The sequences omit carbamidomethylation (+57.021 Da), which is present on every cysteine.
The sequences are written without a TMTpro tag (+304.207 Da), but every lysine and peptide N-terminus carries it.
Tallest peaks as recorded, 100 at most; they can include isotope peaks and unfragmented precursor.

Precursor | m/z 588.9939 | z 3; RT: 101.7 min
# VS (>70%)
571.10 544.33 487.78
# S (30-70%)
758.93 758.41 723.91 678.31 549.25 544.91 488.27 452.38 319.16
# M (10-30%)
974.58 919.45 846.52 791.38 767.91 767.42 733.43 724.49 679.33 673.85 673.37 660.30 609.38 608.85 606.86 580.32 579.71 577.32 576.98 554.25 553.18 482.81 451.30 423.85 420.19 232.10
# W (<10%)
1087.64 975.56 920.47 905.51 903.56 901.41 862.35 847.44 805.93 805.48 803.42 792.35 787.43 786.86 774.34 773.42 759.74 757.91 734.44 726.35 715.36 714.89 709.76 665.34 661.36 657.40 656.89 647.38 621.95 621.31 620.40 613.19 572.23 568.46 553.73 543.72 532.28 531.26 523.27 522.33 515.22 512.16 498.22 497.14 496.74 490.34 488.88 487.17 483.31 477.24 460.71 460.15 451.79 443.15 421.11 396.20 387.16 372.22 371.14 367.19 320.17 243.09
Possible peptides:
  LSDLLGALEETSGR (prob. 99%)
PTMs: only the fixed ones
Chemical formula: C69[13C]7H130N18[15N]2O27
Precursor error: +0.5 ppm
Intensity explained: 57%
Bonds covered: 10 of 13
From protein: Aminopeptidase N (KY5_2782, A0A291Q7N3)
Organism: Streptomyces formicae
Marked peaks: {"232.10": "y2", "319.16": "y3", "420.19": "y4", "549.25": "y5", "678.31": "y6", "791.38": "y7", "396.20": "y7^2", "862.35": "y8", "919.45": "y9", "460.15": "y9^2", "620.40": "b3", "733.43": "b4", "846.52": "b5", "903.56": "b6", "452.38": "b6^2", "974.58": "b7", "487.78": "b7^2", "1087.64": "b8", "544.33": "b8^2", "608.85": "b9^2", "673.37": "b10^2", "723.91": "b11^2", "767.42": "b12^2", "531.26": "y5-18", "660.30": "y6-18", "451.30": "y9-18^2", "758.41": "b12-18^2", "421.11": "y4 M+1", "679.33": "y6 M+1", "734.44": "b4 M+1", "792.35": "y7 M+1", "847.44": "b5 M+1", "920.47": "y9 M+1", "975.56": "b7 M+1"}

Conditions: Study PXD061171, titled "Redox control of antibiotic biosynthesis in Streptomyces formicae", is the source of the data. The origin of the sample is Streptomyces formicae. Recorded for this sample: material: whole-cell biomass; medium: SFM agar; time: 5 days growth. Enzyme used for proteolysis: trypsin. The spectra come from Orbitrap Eclipse, and fragmentation was by CID. Expect fragment mass errors of up to 0.5 m/z.